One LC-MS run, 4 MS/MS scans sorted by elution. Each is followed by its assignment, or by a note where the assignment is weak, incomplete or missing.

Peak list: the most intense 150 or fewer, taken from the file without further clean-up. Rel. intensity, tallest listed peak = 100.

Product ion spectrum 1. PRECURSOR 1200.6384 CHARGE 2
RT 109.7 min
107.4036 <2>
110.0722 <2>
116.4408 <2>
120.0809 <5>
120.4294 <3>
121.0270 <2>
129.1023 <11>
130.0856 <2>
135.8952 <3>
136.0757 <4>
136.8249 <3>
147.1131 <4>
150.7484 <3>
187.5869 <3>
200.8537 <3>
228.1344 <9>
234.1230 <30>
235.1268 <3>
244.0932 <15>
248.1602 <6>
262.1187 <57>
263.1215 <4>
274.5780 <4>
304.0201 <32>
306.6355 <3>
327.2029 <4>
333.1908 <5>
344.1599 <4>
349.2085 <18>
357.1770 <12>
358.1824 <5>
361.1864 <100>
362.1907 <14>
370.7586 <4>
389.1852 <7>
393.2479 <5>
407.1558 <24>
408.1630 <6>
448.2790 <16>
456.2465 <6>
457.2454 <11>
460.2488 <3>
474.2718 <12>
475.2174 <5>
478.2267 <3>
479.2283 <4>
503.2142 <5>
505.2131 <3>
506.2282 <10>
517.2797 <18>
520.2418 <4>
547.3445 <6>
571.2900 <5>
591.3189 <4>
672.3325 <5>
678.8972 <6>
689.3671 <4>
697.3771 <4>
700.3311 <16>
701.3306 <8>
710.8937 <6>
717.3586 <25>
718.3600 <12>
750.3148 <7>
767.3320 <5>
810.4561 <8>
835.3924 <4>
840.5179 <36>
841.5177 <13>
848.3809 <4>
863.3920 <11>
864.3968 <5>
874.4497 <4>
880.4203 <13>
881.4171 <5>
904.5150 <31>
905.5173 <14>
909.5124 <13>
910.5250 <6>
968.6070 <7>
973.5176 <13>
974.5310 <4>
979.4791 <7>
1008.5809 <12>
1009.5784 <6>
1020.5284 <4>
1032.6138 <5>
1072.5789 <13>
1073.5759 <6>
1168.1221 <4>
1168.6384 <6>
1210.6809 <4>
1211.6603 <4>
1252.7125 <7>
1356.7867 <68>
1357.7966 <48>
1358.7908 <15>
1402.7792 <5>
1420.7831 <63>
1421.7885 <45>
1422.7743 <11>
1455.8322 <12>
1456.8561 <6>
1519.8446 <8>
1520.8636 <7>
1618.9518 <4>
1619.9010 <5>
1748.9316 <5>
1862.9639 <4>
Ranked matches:
* NFVINEYVPAGYKPM[+15.9949]LVVTTK with an M+1 precursor	0.99
Ions assigned: 120.0809 = F immonium, 129.1023 = y1-H2O, 130.0856 = y1-NH3, 136.0757 = Y immonium, 147.1131 = y1, 228.1344 = internal IN, 234.1230 = a2, 235.1268 = a2 isotope, 244.0932 = internal NE, 248.1602 = y2, 262.1187 = b2, 263.1215 = b2 isotope, 327.2029 = internal VIN, 333.1908 = a3, 344.1599 = b3-NH3, 349.2085 = y3, 357.1770 = internal INE, 358.1824 = internal PM[+15.9949]L, 361.1864 = b3, 362.1907 = b3 isotope, 389.1852 = internal PAGY, 407.1558 = internal NEY, 408.1630 = internal NEY isotope, 448.2790 = y4, 456.2465 = internal VINE, 457.2454 = b4-NH3, 474.2718 = b4, 506.2282 = internal NEYV, 517.2797 = internal PAGYK, 520.2418 = internal INEY, 547.3445 = y5, 571.2900 = b5-NH3, 678.8972 = y13-CH4SO²⁺, 700.3311 = b6-NH3, 701.3306 = b6-NH3 isotope, 710.8937 = y13²⁺, 717.3586 = b6, 718.3600 = b6 isotope, 840.5179 = y8-CH4SO, 841.5177 = y8-CH4SO isotope, 863.3920 = b7-NH3, 864.3968 = b7-NH3 isotope, 880.4203 = b7, 881.4171 = b7 isotope, 904.5150 = y8, 905.5173 = y8 isotope, 979.4791 = b8, 1032.6138 = y9, 1252.7125 = y11, 1356.7867 = y13-CH4SO, 1357.7966 = y13-CH4SO isotope, 1358.7908 = y13-CH4SO 2nd isotope, 1402.7792 = y13-H2O, 1420.7831 = y13, 1421.7885 = y13 isotope, 1519.8446 = y14

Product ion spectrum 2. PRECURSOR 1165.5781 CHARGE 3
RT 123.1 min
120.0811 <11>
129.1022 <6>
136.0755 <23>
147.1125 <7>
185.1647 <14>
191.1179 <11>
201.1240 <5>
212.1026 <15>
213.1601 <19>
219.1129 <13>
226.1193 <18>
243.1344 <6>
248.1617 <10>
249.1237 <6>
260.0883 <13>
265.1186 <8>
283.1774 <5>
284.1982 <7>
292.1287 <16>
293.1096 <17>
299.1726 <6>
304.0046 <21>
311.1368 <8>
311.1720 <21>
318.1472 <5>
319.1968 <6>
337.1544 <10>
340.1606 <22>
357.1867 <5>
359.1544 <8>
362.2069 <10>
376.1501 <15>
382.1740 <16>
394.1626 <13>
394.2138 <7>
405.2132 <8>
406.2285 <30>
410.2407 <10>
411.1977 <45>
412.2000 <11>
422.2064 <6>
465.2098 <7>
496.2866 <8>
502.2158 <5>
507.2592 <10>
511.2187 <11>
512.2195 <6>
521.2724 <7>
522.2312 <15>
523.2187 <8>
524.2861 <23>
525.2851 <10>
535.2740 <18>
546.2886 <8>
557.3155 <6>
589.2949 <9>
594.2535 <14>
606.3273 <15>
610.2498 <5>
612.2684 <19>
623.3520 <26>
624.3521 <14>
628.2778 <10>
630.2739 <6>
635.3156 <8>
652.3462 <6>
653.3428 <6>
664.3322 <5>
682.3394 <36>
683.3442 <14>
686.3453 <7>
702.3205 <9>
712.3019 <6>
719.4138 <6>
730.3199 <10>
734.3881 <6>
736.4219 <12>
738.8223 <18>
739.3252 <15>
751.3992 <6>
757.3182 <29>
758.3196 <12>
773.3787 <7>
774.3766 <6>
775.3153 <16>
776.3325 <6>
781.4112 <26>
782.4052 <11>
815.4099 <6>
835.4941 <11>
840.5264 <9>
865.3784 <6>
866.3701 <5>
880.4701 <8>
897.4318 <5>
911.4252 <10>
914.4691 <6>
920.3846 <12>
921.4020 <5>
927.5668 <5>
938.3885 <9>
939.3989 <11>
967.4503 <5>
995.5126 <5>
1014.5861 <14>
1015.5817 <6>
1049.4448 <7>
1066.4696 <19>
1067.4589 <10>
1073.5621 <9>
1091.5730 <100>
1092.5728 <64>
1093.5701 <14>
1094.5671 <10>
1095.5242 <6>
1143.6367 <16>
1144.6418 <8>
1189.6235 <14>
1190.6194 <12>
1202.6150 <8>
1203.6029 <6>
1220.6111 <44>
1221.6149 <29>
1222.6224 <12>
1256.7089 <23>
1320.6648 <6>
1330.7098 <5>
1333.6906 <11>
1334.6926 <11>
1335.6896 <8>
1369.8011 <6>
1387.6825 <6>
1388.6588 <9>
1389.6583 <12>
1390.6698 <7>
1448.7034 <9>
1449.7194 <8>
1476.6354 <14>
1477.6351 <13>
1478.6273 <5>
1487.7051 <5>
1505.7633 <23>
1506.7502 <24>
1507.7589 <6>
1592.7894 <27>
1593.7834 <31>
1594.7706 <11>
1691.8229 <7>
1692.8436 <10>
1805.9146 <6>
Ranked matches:
* AFYETYYQPQNAIVLVSGDIEPNVVFESATK with an M+2 precursor	0.99
Ions assigned: 120.0811 = F immonium, 129.1022 = y1-H2O, 136.0755 = Y immonium, 147.1125 = y1, 185.1647 = internal IV-CO, 191.1179 = a2, 212.1026 = internal PN, 213.1601 = internal IV, 219.1129 = b2, 226.1193 = internal QP, 243.1344 = internal IE, 248.1617 = y2, 260.0883 = internal SGD, 265.1186 = internal TY, 284.1982 = internal AIV, 292.1287 = internal YQ, 299.1726 = internal NAI, 311.1368 = internal FY, 311.1720 = internal PNV, 319.1968 = y3, 340.1606 = internal PQN, 359.1544 = internal VSGD, 376.1501 = internal YET-H2O, 382.1740 = b3, 394.1626 = internal YET, 406.2285 = y4, 410.2407 = internal PNVV, 411.1977 = internal PQNA, 412.2000 = internal PQNA isotope, 511.2187 = b4, 512.2195 = b4 isotope, 535.2740 = y5, 546.2886 = y10²⁺, 594.2535 = b5-H2O, 612.2684 = b5, 623.3520 = internal PQNAIV, 624.3521 = internal PQNAIV isotope, 664.3322 = y6-H2O, 682.3394 = y6, 683.3442 = y6 isotope, 686.3453 = internal PNVVFE, 757.3182 = b6-H2O, 758.3196 = b6-H2O isotope, 775.3153 = b6, 781.4112 = y7, 880.4701 = y8, 920.3846 = b7-H2O, 938.3885 = b7, 939.3989 = b7 isotope, 1049.4448 = b8-NH3, 1066.4696 = b8, 1073.5621 = y10-H2O, 1091.5730 = y10, 1092.5728 = y10 isotope, 1093.5701 = y10 2nd isotope, 1094.5671 = y10 3rd isotope, 1202.6150 = y11-H2O, 1203.6029 = y11-NH3, 1220.6111 = y11, 1221.6149 = y11 isotope, 1222.6224 = y11 2nd isotope, 1333.6906 = y12, 1334.6926 = y12 isotope, 1335.6896 = y12 2nd isotope, 1448.7034 = y13, 1476.6354 = b12, 1477.6351 = b12 isotope, 1478.6273 = b12 2nd isotope, 1487.7051 = y14-H2O, 1505.7633 = y14, 1592.7894 = y15, 1593.7834 = y15 isotope, 1691.8229 = y16

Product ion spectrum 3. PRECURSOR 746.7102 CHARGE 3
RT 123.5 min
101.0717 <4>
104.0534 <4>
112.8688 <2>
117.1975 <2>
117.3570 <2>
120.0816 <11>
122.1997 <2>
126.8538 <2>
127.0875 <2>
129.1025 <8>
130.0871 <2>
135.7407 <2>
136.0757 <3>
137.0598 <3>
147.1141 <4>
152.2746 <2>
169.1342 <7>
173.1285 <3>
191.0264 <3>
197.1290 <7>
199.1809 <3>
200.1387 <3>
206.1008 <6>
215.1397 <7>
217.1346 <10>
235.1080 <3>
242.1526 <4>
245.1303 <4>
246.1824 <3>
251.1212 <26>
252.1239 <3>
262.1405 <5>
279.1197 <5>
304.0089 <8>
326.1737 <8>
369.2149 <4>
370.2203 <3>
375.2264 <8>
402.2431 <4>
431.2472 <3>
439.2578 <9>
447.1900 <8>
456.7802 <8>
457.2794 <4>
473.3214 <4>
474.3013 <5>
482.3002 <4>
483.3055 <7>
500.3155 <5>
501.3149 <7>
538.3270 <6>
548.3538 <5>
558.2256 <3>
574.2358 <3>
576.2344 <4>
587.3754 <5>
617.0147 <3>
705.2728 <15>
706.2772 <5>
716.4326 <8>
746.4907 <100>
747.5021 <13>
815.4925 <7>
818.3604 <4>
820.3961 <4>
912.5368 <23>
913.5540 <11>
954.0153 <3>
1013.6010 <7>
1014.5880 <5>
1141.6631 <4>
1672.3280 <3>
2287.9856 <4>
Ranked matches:
* MFPFSDEELQTPVELVIDK with an M+1 precursor	0.99
Ions assigned: 101.0717 = Q immonium, 104.0534 = M immonium, 120.0816 = F immonium, 129.1025 = y1-H2O, 130.0871 = y1-NH3, 147.1141 = y1, 251.1212 = a2, 252.1239 = a2 isotope, 262.1405 = y2, 279.1197 = b2, 326.1737 = internal PVE, 375.2264 = y3, 439.2578 = internal PVEL, 447.1900 = internal PFSD, 456.7802 = y8²⁺, 457.2794 = y8²⁺ isotope, 474.3013 = y4, 538.3270 = internal PVELV, 576.2344 = internal PFSDE, 587.3754 = y5, 716.4326 = y6, 815.4925 = y7, 912.5368 = y8, 1013.6010 = y9, 1141.6631 = y10

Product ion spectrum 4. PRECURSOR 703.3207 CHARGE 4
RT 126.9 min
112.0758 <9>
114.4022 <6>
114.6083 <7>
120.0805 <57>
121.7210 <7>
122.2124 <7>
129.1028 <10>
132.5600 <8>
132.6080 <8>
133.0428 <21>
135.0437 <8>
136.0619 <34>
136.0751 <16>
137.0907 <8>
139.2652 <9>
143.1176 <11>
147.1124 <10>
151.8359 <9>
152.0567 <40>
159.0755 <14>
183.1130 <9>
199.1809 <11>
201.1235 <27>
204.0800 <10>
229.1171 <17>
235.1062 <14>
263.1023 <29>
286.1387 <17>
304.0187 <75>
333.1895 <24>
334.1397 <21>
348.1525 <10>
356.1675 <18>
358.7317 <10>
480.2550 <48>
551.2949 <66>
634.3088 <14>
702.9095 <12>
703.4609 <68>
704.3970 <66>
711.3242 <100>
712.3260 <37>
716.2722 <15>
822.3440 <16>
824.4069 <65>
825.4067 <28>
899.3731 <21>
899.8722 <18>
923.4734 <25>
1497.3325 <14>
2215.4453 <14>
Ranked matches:
* FDASSALC[+57.0215]YM[+15.9949]MHNVATAVLC[+57.0215]AFGTR with an M+1 precursor	0.45
* FDASSALC[+57.0215]YMM[+15.9949]HNVATAVLC[+57.0215]AFGTR with an M+1 precursor	0.45
Ions assigned under the best match: 120.0805 = F immonium, 133.0428 = C(cam) immonium, 136.0751 = Y immonium, 159.0755 = internal AS, 235.1062 = a2, 263.1023 = b2, 333.1895 = y3, 334.1397 = b3, 356.1675 = y6²⁺, 480.2550 = y4, 551.2949 = y5, 711.3242 = y6, 712.3260 = y6 isotope, 822.3440 = b14²⁺, 824.4069 = y7, 825.4067 = y7 isotope, 899.3731 = b16-H2O²⁺, 899.8722 = b16-H2O²⁺ isotope, 923.4734 = y8

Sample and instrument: Taxon: Helicobacter cinaedi CCUG 18818 = ATCC BAA-847. The sample: strain: ATCC BAA-847. Digestion enzyme: trypsin. The experiment used Q Exactive HF as its mass spectrometer.